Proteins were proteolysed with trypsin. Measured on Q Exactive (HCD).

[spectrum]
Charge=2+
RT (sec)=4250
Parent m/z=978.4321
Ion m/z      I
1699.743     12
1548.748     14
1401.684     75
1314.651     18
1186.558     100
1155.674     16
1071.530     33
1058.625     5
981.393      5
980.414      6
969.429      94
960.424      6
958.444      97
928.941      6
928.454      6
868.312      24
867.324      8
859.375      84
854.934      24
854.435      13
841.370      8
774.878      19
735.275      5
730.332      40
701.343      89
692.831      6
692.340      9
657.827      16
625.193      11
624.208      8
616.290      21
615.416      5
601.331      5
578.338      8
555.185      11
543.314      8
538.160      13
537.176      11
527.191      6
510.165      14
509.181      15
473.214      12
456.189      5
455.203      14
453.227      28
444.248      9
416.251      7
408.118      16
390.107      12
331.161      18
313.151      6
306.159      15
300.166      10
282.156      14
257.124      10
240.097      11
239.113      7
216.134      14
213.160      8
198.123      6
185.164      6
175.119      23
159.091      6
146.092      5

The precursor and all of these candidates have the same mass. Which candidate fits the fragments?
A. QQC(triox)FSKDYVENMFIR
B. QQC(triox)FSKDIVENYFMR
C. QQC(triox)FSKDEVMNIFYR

Best fit: B
Matched b and y ion counts: 13 for A, 19 for B and 13 for C.

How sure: 0.90
Annotation: y1+ = 175.119, internal IV-CO = 185.164, internal SK-H2O = 198.123, internal IV = 213.160, internal SK = 216.134, b2-H2O+ = 239.113, b2-NH3+ = 240.097, b2+ = 257.124, y2+ = 306.159, internal SKD-H2O = 313.151, internal SKD = 331.161, b3-H2O+ = 390.107, b3+ = 408.118, internal SKDI = 444.248, y3+ = 453.227, a4+ = 527.191, b4-H2O+ = 537.176, b4-NH3+ = 538.160, b4+ = 555.185, y4+ = 616.290, b5-H2O+ = 624.208, b5-NH3+ = 625.193, y10++ = 657.827, y11-H2O++ = 692.340, y11-NH3++ = 692.831, y11++ = 701.343, y5+ = 730.332, y12++ = 774.878, y6-H2O+ = 841.370, y6+ = 859.375, b7-H2O+ = 867.324, b7-NH3+ = 868.312, y7+ = 958.444, p-H2O++ = 969.429, b8-H2O+ = 980.414, b8-NH3+ = 981.393, y8+ = 1071.530, y9+ = 1186.558, y10+ = 1314.651, y11+ = 1401.684, y12+ = 1548.748, y13+ = 1699.743